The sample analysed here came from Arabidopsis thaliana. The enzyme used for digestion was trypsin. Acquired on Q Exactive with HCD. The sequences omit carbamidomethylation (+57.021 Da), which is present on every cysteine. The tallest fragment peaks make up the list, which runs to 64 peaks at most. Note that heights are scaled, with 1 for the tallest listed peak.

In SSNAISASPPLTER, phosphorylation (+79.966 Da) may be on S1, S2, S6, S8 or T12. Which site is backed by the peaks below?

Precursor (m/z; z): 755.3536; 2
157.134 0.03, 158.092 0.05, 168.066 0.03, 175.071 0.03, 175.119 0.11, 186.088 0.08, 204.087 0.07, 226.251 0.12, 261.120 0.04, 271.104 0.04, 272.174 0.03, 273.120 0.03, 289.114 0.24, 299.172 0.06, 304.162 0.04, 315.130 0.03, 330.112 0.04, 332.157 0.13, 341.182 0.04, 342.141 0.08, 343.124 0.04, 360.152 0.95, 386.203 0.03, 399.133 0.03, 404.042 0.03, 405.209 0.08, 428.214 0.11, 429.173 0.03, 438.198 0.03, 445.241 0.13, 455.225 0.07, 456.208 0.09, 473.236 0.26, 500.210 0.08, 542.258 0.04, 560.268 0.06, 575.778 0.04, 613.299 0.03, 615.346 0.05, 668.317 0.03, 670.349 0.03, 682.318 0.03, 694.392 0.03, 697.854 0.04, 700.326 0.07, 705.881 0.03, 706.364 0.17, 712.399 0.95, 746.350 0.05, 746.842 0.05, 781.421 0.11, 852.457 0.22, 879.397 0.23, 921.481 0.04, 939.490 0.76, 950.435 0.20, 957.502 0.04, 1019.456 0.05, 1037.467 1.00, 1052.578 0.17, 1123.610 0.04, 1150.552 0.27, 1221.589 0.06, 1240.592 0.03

With the modification at S8, the peptide reads SSNAISAS(ph)PPLTER. b6 at 560.268, y7 at 879.397 and y8 at 950.435 will fit S8 but will not fit S6. y3 at 405.209, y5 at 615.346 and y6 at 712.399 can be explained by S8 but not by T12. It is S8, and not S2, that fits b4 at 360.152, y9 at 1037.467 and y10 at 1150.552.

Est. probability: 0.99
Ions assigned:
158.092 → y1-NH3
175.071 → b2
175.119 → y1
186.088 → int NA
261.120 → a3
271.104 → b3-H2O
273.120 → int SNA
289.114 → b3
299.172 → int NAI
304.162 → y2
332.157 → a4
342.141 → b4-H2O
343.124 → b4-NH3
360.152 → b4
386.203 → int SNAI
405.209 → y3
445.241 → a5
455.225 → b5-H2O
456.208 → b5-NH3
473.236 → b5
542.258 → b6-H2O
560.268 → b6
575.778 → y10²⁺
613.299 → b7-H2O
615.346 → y5
668.317 → y12²⁺
694.392 → y6-H2O
700.326 → b8-H3PO4
706.364 → precursor-H3PO4²⁺
712.399 → y6
746.350 → precursor-H2O²⁺
746.842 → precursor-NH3²⁺
781.421 → y7-H3PO4
852.457 → y8-H3PO4
879.397 → y7
939.490 → y9-H3PO4
950.435 → y8
1019.456 → y9-H2O
1037.467 → y9
1052.578 → y10-H3PO4
1123.610 → y11-H3PO4
1150.552 → y10
1221.589 → y11